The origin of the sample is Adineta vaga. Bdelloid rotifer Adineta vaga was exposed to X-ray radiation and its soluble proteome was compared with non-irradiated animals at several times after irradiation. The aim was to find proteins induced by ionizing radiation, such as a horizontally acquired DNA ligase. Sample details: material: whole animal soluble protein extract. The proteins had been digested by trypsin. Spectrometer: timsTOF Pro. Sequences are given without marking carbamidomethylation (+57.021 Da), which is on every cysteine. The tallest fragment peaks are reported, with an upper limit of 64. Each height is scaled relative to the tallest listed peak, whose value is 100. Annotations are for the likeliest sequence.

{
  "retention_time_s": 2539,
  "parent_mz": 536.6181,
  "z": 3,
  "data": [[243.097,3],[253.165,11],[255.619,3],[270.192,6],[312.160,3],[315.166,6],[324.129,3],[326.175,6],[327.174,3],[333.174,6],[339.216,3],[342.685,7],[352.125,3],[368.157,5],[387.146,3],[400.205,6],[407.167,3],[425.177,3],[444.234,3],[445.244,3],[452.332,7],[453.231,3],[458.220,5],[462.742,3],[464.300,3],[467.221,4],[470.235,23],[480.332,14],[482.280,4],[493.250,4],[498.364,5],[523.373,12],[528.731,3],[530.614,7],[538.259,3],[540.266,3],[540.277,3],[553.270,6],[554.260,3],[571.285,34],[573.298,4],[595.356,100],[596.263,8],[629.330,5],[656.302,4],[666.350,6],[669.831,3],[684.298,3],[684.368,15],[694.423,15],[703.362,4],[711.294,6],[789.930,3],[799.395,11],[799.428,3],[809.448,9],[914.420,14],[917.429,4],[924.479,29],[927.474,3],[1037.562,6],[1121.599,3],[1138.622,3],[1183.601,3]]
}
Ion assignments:
- 333.174: y3 +EGK
- 470.235: y4 +H
- 571.285: y5 +T
- 684.368: y6 +L
- 342.685: y6^2
- 799.395: y7 +D
- 400.205: y7^2
- 914.420: y8 +D
- 669.831: y12^2
- 270.192: b2 +IR
- 480.332: b4 +PL
- 595.356: b5 +D
- 694.423: b6 +V
- 809.448: b7 +D
- 924.479: b8 +D
- 462.742: b8^2
- 1037.562: b9 +L
- 1138.622: b10 +T
- 315.166: y3-18
- 553.270: y5-18
- 554.260: y5-17
- 666.350: y6-18
- 253.165: b2-17
- 629.330: b11-18^2
- 452.332: a4
- 530.614: precursor-18^3
- 324.129: internal HEG
- 368.157: internal THE
- 425.177: internal THEG
- 540.266: internal PLDVD
Best candidate: IRPLDVDDLTHEGK - 0.65 or LRPLDVDDLTHEGK - 0.30